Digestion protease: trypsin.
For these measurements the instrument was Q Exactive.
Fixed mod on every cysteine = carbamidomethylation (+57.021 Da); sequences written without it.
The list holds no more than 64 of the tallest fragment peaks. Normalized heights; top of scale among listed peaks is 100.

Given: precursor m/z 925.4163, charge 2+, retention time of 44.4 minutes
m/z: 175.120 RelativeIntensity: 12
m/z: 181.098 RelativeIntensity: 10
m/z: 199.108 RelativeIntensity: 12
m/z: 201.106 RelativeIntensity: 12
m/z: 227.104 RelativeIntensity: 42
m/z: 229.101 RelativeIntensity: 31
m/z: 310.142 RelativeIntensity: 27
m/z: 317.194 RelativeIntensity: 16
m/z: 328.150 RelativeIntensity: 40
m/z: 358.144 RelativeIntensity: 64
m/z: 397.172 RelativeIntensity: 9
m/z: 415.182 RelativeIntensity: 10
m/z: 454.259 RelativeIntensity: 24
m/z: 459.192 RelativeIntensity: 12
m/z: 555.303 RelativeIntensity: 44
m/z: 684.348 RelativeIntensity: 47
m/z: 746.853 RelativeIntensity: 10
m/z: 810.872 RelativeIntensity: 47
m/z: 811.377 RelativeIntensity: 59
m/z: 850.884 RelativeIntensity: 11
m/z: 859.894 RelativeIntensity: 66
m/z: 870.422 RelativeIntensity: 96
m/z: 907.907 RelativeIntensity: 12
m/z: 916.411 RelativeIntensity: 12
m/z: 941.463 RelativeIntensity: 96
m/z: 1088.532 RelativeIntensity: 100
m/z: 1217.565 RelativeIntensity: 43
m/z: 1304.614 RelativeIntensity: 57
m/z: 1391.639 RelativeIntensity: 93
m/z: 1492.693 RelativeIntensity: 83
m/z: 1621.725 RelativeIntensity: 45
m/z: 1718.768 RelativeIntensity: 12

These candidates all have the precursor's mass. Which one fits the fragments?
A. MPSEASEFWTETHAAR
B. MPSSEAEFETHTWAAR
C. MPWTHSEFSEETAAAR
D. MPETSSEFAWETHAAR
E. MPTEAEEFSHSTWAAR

Best fit: D
Totals of matched b and y ions: 10 for A, 7 for B, 8 for C, 20 for D and 9 for E.

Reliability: 0.99
Matched peaks: 175.120 is y1, 199.108 is internal PE-28, 201.106 is a2, 227.104 is internal PE, 229.101 is b2, 310.142 is internal PET-18, 317.194 is y3, 328.150 is internal PET, 358.144 is b3, 415.182 is internal PETS, 454.259 is y4, 459.192 is b4, 555.303 is y5, 684.348 is y6, 746.853 is y13^2, 811.377 is y14^2, 850.884 is y15-18^2, 859.894 is y15^2, 870.422 is y7, 916.411 is parent-18^2, 941.463 is y8, 1088.532 is y9, 1217.565 is y10, 1304.614 is y11, 1391.639 is y12, 1492.693 is y13, 1621.725 is y14, 1718.768 is y15